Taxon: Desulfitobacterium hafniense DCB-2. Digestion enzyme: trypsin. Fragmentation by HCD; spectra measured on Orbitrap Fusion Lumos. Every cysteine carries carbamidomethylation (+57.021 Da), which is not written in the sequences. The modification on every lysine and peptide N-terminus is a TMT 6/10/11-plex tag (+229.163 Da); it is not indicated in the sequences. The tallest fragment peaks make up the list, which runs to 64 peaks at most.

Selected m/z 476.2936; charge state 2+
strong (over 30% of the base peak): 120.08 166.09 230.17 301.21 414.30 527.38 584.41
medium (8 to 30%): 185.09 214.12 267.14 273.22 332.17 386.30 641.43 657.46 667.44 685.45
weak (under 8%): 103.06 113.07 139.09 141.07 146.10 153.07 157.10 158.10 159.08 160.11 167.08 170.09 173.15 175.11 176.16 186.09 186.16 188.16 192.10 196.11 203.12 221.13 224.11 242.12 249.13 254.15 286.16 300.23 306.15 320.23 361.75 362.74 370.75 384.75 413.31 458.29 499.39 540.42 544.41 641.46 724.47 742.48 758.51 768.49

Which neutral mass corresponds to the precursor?
M = (m/z − 1.00728) × 2 = 950.573 Da.

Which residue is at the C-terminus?
Phenylalanine (F)

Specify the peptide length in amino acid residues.
The peptide has 7 residues.

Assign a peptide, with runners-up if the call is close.
1. ALLGTTF - 98%

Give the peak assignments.
166.09: y1 | 267.14: y2 | 301.21: b1 | 414.30: b2 | 527.38: b3 | 584.41: b4 | 685.45: b5 | 249.13: y2-H2O | 667.44: b5-H2O | 768.49: b6-H2O | 273.22: a1 | 386.30: a2 | 499.39: a3 | 657.46: a5 | 141.07: int(GT-H2O) | 159.08: int(GT) | 120.08: immonium F | 230.17: tag ion

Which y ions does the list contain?
y1 and y2.